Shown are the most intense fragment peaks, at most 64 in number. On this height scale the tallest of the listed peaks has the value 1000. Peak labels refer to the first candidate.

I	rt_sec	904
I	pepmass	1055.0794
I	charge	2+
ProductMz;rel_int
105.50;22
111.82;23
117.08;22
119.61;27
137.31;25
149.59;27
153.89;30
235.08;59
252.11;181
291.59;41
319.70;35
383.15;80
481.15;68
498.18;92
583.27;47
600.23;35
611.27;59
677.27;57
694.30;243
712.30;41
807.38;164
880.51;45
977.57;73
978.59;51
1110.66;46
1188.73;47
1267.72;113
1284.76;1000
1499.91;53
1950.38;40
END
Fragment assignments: y9 977.57; y12 1284.76; b2 252.11; b3 383.15; b4 498.18; b5 611.27; b6 712.30; y12-NH3 1267.72; b2-NH3 235.08; b4-NH3 481.15; b6-H2O 694.30; b7-H2O 807.38; a5 583.27
Best match: NHMDITIPPLPPVAPEVLR
P(correct): 0.90
Other contenders: none in contention
PTMs: none; Formula: C96H157N25O26S; Theoretical neutral mass: 2108.1452 Da; Intensity explained: 78%; Bonds covered: 7 of 18; Measured neutral mass: 2108.144 Da

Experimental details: The digestion used trypsin. Spectra from Orbitrap Fusion Lumos.